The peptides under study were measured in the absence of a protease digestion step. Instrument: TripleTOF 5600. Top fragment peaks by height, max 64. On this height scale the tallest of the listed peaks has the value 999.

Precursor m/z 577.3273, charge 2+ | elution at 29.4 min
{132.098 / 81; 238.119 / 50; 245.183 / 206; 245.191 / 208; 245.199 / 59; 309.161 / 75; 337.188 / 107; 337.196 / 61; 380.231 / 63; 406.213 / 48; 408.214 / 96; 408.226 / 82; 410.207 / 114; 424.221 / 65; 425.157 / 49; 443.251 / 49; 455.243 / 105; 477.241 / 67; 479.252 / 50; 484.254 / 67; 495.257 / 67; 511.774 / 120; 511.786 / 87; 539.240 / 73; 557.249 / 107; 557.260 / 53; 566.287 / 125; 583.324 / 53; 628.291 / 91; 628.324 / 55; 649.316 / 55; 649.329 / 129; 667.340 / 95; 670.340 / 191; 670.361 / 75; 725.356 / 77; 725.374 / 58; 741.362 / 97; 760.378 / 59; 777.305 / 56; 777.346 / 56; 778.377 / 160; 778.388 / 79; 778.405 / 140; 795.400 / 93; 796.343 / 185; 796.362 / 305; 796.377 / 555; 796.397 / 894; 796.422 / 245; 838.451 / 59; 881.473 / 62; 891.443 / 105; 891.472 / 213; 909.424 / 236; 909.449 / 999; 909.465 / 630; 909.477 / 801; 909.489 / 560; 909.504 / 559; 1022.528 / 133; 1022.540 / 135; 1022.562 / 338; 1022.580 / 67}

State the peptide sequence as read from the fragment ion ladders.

The precursor appears at m/z 577.3273 with charge 2+; its neutral mass is 1152.640 Da.

b series, read from the N-terminus, starting from a proton (1.007):
b(n) 337.188: +336.181 = an unassigned stretch
b(n) 408.226: +71.038 = A
b(n) 495.257: +87.031 = S
b(n) 566.287: +71.030 = A
b(n) 667.340: +101.053 = T
b(n) 796.377: +129.037 = E
b(n) 909.465: +113.088 = L/I
b(n) 1022.562: +113.097 = L/I
The gap from the last b ion to the whole peptide (MH+, less water) is 113.07, which corresponds to L/I

Partial sequence: <336.181>ASATELLL. Read L as L or I.

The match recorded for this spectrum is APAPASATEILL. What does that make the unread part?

336.181: APAP, 336.180 by calculation
Its calculated mass is 1152.639 Da, and the precursor gives 1152.640.

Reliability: 0.99
Assigned peaks:
b10: 909.465
b9: 796.377
b11: 1022.562
y2: 245.183
b9-H2O: 778.377
b8-H2O: 649.329
b7: 566.287
b4: 337.188
b10-H2O: 891.443
b8: 667.340
b5: 408.226
b6-H2O: 477.241
b6: 495.257
internal-PAPAS: 424.221
a5: 380.231
a10: 881.473
internal-PASATE: 557.260